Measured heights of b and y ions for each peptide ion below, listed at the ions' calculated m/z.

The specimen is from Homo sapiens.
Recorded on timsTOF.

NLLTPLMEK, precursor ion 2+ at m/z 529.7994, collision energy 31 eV
<pre>
276.155; 54% <y2>
341.218; 100% <b3>
407.196; 37% <y3>
520.280; 58% <y4>
617.333; 97% <y5>
718.380; 46% <y6>
831.464; 37% <y7>
944.549; 84% <y8>
</pre>

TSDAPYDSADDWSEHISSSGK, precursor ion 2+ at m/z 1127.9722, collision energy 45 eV
<pre>
465.230; 80% <y5>
472.204; 59% <b5>
578.314; 100% <y6>
750.294; 37% <b7>
844.416; 43% <y8>
931.448; 44% <y9>
</pre>

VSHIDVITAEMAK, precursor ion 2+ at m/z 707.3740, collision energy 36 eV
<pre>
324.167; 43% <b3>
349.190; 33% <y3>
437.251; 40% <b4>
478.233; 100% <y4>
552.278; 49% <b5>
650.318; 27% <y6>
651.346; 39% <b6>
763.402; 45% <y7>
764.430; 30% <b7>
936.515; 24% <b9>
977.497; 23% <y9>
1065.557; 46% <b10>
1090.581; 29% <y10>
1267.635; 24% <b12>
</pre>

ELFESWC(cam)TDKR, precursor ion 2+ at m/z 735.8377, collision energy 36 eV
<pre>
243.134; 50% <b2>
303.214; 100% <y2>
390.202; 58% <b3>
418.241; 23% <y3>
519.245; 27% <b4>
519.289; 72% <y4>
606.277; 36% <b5>
679.319; 28% <y5>
792.356; 31% <b6>
865.398; 57% <y6>
952.387; 47% <b7>
952.431; 25% <y7>
1053.435; 26% <b8>
1081.473; 71% <y8>
1168.462; 36% <b9>
1228.542; 20% <y9>
1341.626; 21% <y10>
</pre>

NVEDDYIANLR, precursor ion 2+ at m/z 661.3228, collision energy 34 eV
<pre>
214.119; 25% <b2>
288.203; 23% <y2>
343.161; 51% <b3>
402.246; 31% <y3>
458.188; 30% <b4>
473.283; 35% <y4>
573.215; 31% <b5>
586.367; 58% <y5>
736.278; 14% <b6>
749.430; 27% <y6>
849.362; 17% <b7>
864.457; 34% <y7>
979.484; 100% <y8>
1108.527; 59% <y9>
1207.595; 20% <y10>
</pre>

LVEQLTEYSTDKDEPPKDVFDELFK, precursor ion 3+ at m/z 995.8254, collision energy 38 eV
<pre>
326.171; 91% <y5++>
342.202; 43% <b3>
449.239; 50% <y7++>
470.261; 49% <b4>
536.308; 41% <y4>
583.345; 35% <b5>
651.335; 37% <y5>
667.853; 72% <y11++>
684.393; 56% <b6>
732.374; 26% <y12++>
761.867; 40% <b13++>
798.403; 47% <y6>
813.435; 70% <b7>
897.472; 15% <y7>
1005.489; 83% <y17++>
1012.499; 23% <y8>
1087.020; 37% <y18++>
1151.542; 33% <y19++>
1164.578; 100% <b10>
1168.071; 32% <b20++>
1202.066; 66% <y20++>
1225.584; 33% <b21++>
1258.608; 85% <y21++>
1322.637; 66% <y22++>
1387.158; 53% <y23++>
</pre>

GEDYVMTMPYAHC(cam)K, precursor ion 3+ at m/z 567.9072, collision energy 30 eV
<pre>
302.098; 49% <b3>
444.202; 83% <y3>
564.230; 36% <b5>
569.746; 100% <y9++>
619.280; 85% <y10++>
775.356; 64% <y6>
906.396; 25% <y7>
1007.444; 25% <y8>
1138.484; 23% <y9>
1237.553; 41% <y10>
</pre>

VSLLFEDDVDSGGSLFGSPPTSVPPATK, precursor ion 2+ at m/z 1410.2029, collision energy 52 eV
<pre>
513.303; 88% <y5>
612.372; 100% <y6>
897.504; 95% <y9>
919.441; 80% <b8>
994.557; 63% <y10>
</pre>

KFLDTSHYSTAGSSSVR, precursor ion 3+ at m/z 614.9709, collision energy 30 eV
<pre>
276.171; 51% <b2>
415.214; 69% <b7++>
448.251; 29% <y4>
496.745; 76% <b8++>
535.283; 14% <y5>
540.261; 30% <b9++>
576.276; 42% <y11++>
590.785; 40% <b10++>
592.305; 31% <y6>
626.304; 100% <b11++>
654.815; 84% <b12++>
663.342; 36% <y7>
670.315; 26% <y13++>
727.829; 68% <y14++>
764.390; 54% <y8>
784.371; 54% <y15++>
785.363; 27% <b15++>
829.420; 46% <b7>
834.897; 62% <b16++>
851.422; 27% <y9>
857.905; 38% <y16++>
1014.485; 20% <y10>
1151.544; 27% <y11>
</pre>

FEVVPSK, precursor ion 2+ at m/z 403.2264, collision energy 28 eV
<pre>
234.145; 15% <y2>
277.118; 34% <b2>
331.198; 100% <y3>
376.187; 10% <b3>
430.266; 27% <y4>
529.334; 16% <y5>
658.377; 29% <y6>
</pre>